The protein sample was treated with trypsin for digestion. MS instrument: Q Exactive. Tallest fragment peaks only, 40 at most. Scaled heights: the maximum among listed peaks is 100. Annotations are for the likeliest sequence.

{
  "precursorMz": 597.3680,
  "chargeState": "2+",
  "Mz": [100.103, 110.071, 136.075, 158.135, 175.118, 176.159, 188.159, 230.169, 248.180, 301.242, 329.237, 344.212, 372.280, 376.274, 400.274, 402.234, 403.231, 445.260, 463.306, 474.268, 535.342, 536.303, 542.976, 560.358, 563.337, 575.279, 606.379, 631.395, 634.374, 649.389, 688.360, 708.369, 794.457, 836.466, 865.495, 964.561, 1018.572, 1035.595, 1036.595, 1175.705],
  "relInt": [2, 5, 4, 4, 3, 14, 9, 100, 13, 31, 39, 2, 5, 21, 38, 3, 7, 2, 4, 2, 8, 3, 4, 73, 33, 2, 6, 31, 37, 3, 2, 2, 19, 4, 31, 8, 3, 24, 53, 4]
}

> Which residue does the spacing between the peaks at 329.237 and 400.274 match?
The residue matching the gap of 71.037 is alanine (A), residue mass 71.037.

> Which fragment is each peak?
136.08 -> immonium Y; 230.17 -> tag ion; 301.24 -> a1; 329.24 -> b1; 372.28 -> a2; 376.27 -> y1; 400.27 -> b2; 463.31 -> y2; 535.34 -> a3; 560.36 -> y3; 563.34 -> b3; 606.38 -> a4; 631.40 -> y4; 634.37 -> b4; 794.46 -> y5; 865.50 -> y6

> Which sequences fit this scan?
  [+229.1629]-VAYAPSK[+229.1629] | 0.99

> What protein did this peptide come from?
NIF3-like protein 1 (NEMVEDRAFT_v1g187611, A7SAJ3), residues 252 to 258.